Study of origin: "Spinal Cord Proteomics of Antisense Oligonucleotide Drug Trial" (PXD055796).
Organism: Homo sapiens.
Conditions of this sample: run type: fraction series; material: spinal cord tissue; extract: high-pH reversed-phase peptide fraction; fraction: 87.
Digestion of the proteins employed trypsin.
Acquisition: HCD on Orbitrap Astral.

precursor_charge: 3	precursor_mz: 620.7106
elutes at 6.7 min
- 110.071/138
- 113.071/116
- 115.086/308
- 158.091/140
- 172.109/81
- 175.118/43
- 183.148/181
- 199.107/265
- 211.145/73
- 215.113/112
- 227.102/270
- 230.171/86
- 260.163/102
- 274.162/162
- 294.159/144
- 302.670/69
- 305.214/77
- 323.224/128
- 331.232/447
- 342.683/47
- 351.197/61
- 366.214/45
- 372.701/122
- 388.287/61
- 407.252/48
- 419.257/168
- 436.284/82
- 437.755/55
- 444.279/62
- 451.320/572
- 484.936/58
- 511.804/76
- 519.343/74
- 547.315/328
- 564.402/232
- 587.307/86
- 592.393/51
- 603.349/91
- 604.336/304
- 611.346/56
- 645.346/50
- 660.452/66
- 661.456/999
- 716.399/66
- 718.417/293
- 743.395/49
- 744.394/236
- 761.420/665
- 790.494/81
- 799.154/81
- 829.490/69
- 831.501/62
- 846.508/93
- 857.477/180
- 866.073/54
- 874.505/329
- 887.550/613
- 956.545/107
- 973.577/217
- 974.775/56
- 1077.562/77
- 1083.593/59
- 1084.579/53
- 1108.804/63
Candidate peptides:
* [+304.2071]-NQGR[+0.9840]IVPEPLK[+304.2071] (confidence 90%)
PTMs: a TMTpro tag on the N-terminus, citrullination on R4 and a TMTpro tag on K11
Chemical formula: C71[13C]14H144N18[15N]4O23
Precursor error: -1.4 ppm
Bonds covered: 10 of 10
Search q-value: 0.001
Protein: Microtubule-associated protein 6 (MAP6, Q96JE9)
Position in protein: 737-747
Labelled peaks: 183.148 -> int(PL-CO), 199.107 -> int(PE-CO), 211.145 -> int(PL), 215.113 -> int(GR[+0.9840]), 227.102 -> int(PE), 305.214 -> tag ion, 331.232 -> y(3)++, 372.701 -> b(4)-NH3++, 419.257 -> b(1), 437.755 -> b(5)++, 444.279 -> y(5)++, 451.320 -> y(1), 547.315 -> b(2), 564.402 -> y(2), 587.307 -> b(3)-NH3, 604.336 -> b(3), 661.456 -> y(3), 744.394 -> b(4)-NH3, 761.420 -> b(4), 790.494 -> y(4), 846.508 -> a(5), 857.477 -> b(5)-NH3, 874.505 -> b(5), 887.550 -> y(5), 956.545 -> b(6)-NH3, 973.577 -> b(6)